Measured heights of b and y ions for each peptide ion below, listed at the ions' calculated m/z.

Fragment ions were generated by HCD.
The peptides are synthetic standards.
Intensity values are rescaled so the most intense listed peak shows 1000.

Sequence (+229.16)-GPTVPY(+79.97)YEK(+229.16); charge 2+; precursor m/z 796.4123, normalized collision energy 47
287.1917(890)[b1] 376.2757(600)[y1]
384.2444(160)[b2] 485.2921(1000)[b3]
504.7357(20)[y5++] 505.3183(220)[y2]
584.3605(310)[b4] 668.3817(160)[y3]
681.4133(10)[b5] 911.4113(30)[y4]
1008.4641(120)[y5]

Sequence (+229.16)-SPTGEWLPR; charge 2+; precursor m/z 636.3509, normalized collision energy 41
175.1190(280)[y1] 272.1717(490)[y2]
317.2022(520)[b1] 385.2558(90)[y3]
515.3027(70)[b3] 571.3351(370)[y4]
572.3242(260)[b4] 700.3777(30)[y5]
701.3668(1000)[b5] 757.3992(100)[y6]
858.4468(100)[y7] 887.4460(330)[b6]
955.4996(380)[y8] 1000.5301(70)[b7]

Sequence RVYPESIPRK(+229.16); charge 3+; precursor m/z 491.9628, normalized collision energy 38
256.1768(50)[b2] 258.6501(38)[b4++]
315.2184(225)[y3++] 371.7605(62)[y4++]
376.2757(550)[y1] 415.2765(888)[y5++]
419.2401(325)[b3] 528.3242(700)[y7++]
549.8063(100)[b9++] 609.8558(688)[y8++]
629.4296(62)[y3] 645.3355(575)[b5]
659.3900(1000)[y9++] 732.3675(562)[b6]
845.4516(137)[b7] 1055.6411(125)[y7]